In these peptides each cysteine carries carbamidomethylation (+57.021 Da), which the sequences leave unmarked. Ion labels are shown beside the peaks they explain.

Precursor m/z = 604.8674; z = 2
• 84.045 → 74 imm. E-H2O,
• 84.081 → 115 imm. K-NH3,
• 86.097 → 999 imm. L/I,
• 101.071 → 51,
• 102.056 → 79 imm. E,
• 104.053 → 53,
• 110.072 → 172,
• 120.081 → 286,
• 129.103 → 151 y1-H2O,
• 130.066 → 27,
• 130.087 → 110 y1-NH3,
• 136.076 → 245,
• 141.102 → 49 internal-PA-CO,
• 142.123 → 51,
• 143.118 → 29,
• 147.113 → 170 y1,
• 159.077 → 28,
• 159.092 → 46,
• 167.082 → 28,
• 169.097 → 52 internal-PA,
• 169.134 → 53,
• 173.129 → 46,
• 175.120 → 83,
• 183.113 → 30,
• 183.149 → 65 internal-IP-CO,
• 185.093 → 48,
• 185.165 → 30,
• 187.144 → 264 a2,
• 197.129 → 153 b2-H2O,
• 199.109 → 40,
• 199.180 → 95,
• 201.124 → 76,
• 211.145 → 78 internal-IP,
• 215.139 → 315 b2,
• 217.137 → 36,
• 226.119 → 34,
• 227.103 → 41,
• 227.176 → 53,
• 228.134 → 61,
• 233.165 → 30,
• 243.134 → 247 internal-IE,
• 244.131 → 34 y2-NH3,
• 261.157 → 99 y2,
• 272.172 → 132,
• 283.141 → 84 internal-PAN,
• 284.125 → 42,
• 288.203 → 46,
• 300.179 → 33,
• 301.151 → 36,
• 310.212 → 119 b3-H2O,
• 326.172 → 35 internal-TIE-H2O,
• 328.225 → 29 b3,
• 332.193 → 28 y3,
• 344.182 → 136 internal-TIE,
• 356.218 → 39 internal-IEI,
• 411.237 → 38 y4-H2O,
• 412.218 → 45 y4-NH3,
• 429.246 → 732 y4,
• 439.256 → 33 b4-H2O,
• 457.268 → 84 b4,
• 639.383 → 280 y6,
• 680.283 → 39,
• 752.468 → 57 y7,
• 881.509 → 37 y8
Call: ITIEIPIPANK [99%]
Theoretical neutral mass: 1207.7176 Da | Precursor error: +2.2 ppm | Explained intensity: 70% | Cleavages seen: 8 of 10 | From protein: K Homology domain-containing protein (fubl-3, Q9BLA0) | Residues: 157-167 | Species: Caenorhabditis elegans | Observed mass: 1207.720 Da | Stretches of unproven order: I1-T2, P6-I7

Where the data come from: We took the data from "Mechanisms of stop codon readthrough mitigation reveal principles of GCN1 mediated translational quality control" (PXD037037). Species listed for the study: Caenorhabditis elegans and Homo sapiens. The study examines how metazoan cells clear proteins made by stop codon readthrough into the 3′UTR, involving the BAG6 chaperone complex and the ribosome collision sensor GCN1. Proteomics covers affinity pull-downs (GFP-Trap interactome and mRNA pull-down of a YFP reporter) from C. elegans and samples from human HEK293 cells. The protease here was trypsin. Fragmentation was carried out by HCD, with Q Exactive HF as the instrument.